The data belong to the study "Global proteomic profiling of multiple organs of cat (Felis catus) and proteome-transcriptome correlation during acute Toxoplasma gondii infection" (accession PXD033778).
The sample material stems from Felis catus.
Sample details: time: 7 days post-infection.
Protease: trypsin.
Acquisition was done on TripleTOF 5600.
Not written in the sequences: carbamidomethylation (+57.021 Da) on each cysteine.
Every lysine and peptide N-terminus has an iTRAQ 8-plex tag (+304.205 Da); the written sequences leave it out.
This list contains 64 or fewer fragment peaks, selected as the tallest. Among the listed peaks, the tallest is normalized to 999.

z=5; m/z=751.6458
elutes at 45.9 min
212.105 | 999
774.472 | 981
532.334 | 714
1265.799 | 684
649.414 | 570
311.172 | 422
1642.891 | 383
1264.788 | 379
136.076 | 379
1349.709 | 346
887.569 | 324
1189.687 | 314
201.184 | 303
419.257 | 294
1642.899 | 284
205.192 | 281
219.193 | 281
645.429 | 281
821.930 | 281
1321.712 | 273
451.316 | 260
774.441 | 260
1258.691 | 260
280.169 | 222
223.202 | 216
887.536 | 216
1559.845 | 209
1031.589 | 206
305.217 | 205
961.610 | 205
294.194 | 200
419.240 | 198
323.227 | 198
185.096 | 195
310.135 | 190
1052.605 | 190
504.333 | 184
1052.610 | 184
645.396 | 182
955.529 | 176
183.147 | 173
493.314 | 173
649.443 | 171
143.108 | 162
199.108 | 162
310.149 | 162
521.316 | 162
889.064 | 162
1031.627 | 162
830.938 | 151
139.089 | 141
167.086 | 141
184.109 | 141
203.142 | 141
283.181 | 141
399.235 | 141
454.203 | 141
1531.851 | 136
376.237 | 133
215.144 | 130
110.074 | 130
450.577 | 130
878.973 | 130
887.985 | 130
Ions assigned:
mz,ion
451.316,y1
649.414,y3
1265.799,y6
889.064,y11++
419.257,b1
532.334,b2
645.429,b3
774.472,b4
887.536,b5
1031.589,b7
311.172,int(PNV)
Peptide candidates: {"NLLEISGPETVPLPNVPSITLPSKPTK": "90%"}
Mods: only the fixed ones
Molecular formula: C150[13C]21H289N40[15N]3O49
Monoisotopic mass: 3753.2060 Da
Mass error: -3.6 ppm
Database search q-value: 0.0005
Protein's organism: Felis catus
Order taken from the database: S6-G7, P8-V16, P17-L21, P22-K24, P25-T26